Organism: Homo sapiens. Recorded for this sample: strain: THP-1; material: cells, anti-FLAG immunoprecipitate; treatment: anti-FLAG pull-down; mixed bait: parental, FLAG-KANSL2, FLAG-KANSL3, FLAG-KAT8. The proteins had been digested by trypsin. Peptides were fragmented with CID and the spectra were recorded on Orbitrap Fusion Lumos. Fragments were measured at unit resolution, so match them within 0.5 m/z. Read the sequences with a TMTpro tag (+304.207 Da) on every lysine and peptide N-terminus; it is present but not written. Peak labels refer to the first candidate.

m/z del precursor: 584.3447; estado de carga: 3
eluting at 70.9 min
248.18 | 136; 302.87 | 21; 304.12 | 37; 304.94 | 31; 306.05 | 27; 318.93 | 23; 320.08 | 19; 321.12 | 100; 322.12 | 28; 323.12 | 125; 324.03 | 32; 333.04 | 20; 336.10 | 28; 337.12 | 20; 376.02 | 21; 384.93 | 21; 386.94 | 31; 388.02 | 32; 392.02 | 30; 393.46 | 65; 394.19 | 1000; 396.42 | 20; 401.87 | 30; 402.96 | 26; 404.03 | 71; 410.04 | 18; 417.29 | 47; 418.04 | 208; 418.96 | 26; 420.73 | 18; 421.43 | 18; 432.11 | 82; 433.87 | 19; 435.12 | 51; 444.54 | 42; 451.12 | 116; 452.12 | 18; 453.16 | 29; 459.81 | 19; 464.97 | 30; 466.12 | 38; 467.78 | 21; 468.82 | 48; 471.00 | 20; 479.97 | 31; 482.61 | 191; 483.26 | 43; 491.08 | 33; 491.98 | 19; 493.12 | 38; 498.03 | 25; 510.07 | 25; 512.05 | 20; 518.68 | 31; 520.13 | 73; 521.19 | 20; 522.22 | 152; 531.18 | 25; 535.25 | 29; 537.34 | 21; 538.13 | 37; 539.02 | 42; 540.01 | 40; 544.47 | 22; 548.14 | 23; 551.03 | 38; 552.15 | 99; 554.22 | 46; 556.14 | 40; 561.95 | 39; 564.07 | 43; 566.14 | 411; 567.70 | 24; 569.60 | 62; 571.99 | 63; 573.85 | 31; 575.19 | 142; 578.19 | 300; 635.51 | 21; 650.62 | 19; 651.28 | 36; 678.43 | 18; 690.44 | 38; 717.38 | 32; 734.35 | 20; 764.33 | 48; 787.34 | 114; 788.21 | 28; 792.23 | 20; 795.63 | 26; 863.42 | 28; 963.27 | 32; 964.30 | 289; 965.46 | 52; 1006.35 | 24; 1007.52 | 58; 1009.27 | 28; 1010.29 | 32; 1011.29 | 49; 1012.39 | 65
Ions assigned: 451.12 is y1 | 522.22 is y2 | 690.44 is y4 | 787.34 is y5 | 394.19 is y5^2 | 792.23 is b5 | 863.42 is b6 | 432.11 is b6^2 | 964.30 is b7 | 482.61 is b7^2 | 575.19 is y3-H2O | 578.19 is precursor-H2O^3 | 452.12 is y1 13C | 788.21 is y5 13C | 965.46 is b7 13C
Candidate peptides:
1. TDSLAATPPAAK | confident, 98%
Elemental formula: C65[13C]14H133N15[15N]4O24
Theoretical neutral mass: 1750.0122 Da
Precursor mass error: +0.0 ppm
Bonds covered: 6 of 11
Source protein: Insulin receptor substrate 2 (IRS2, Q9Y4H2)
Position in protein: 344-355
Organism: Homo sapiens
Measured neutral mass: 1750.012 Da
Residues whose order the peaks leave open: T1-A5, P9-A10